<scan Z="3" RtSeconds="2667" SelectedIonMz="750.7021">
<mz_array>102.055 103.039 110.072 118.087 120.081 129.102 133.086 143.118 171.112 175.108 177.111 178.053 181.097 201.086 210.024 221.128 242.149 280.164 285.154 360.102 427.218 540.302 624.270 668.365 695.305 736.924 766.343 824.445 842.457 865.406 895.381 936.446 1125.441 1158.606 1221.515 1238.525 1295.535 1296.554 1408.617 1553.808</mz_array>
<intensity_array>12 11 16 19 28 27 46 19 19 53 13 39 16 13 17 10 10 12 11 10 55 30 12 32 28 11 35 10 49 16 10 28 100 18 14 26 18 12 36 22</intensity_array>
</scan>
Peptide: AVPPNNSNAAEDDLPTVELQGV
Confidence in the match: highly likely
Mass error: +1.5 ppm; Share of listed intensity explained: 41%; Organism: Homo sapiens; Precursor neutral mass: 2249.084 Da; Order taken from the database: A1-V2, P3-A9, E11-D13, P15-Q20
What each peak is: imm. E = 102.055 | y1 = 118.087 | a2 = 143.118 | b2 = 171.112 | y2 = 175.108 | y3-H2O = 285.154 | EDD internal = 360.102 | DLPT internal = 427.218 | PTVEL internal = 540.302 | PPNNSN internal = 624.270 | y8-H2O = 824.445 | y8 = 842.457 | b9 = 865.406 | b10 = 936.446 | b13 = 1295.535 | b14 = 1408.617

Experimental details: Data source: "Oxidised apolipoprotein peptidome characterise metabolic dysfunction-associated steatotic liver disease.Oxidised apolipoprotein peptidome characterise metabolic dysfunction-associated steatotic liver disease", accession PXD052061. This sample is of Homo sapiens origin. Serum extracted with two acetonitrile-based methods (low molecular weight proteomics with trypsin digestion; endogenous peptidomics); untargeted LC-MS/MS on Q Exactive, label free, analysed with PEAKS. Sample details: material: serum. The peptides under study were measured in the absence of a protease digestion step. Mass spectrometer used: Q Exactive.